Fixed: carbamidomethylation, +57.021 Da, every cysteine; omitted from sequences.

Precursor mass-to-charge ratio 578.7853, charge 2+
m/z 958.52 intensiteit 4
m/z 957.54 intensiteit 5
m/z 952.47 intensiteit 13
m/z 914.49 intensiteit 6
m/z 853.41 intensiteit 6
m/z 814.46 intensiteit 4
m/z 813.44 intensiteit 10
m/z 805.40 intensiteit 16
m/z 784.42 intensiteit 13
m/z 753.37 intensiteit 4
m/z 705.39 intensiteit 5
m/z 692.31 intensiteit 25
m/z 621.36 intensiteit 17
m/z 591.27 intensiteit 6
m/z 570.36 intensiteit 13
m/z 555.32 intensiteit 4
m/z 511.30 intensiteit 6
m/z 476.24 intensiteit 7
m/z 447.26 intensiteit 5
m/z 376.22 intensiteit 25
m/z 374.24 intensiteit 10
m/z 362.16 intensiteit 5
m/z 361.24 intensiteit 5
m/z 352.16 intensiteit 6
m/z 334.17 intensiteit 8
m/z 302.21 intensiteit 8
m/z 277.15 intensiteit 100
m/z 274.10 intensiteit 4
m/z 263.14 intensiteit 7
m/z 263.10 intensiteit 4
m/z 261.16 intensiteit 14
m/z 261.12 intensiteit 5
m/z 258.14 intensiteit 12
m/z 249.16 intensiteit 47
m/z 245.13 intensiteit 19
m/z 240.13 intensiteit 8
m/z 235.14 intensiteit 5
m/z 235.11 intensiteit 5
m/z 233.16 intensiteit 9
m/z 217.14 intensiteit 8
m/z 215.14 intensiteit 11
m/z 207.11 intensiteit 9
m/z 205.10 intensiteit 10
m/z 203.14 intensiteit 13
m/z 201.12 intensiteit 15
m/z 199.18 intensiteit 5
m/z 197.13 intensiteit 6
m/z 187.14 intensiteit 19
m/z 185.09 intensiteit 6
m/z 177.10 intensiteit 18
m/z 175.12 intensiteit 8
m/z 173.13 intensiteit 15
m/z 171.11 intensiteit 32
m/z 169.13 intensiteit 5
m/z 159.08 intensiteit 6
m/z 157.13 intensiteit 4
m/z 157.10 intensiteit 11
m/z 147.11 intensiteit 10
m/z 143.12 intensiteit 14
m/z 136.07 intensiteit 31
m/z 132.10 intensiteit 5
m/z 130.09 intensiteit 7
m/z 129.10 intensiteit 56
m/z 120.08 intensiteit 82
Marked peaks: y1+ +R at 175.12 | y4+ +ETA at 476.24 | y5+ +D at 591.27 | y6+ +T at 692.31 | y7+ +L at 805.40 | y8+ +F at 952.47 | b2+ +GF at 205.10 | b3+ +F at 352.16 | a2+ at 177.10 | imm(F) at 120.08
What it could be: {"GFFLTDETAR": 0.90}
Modifications: none
Mass error: +0.0 ppm
Bonds covered: 6 of 9
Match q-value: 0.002
Specificity: one end was not made by the enzyme
Order not shown by the fragments: G1-F2, E7-A9

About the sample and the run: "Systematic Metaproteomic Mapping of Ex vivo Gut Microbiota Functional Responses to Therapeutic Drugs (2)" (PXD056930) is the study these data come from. Conditions of this sample: organism: human gut metagenome; material: feces (ex vivo cultured gut microbiota). The digesting enzyme was trypsin. Instrument: Orbitrap Exploris 480; fragmentation: HCD.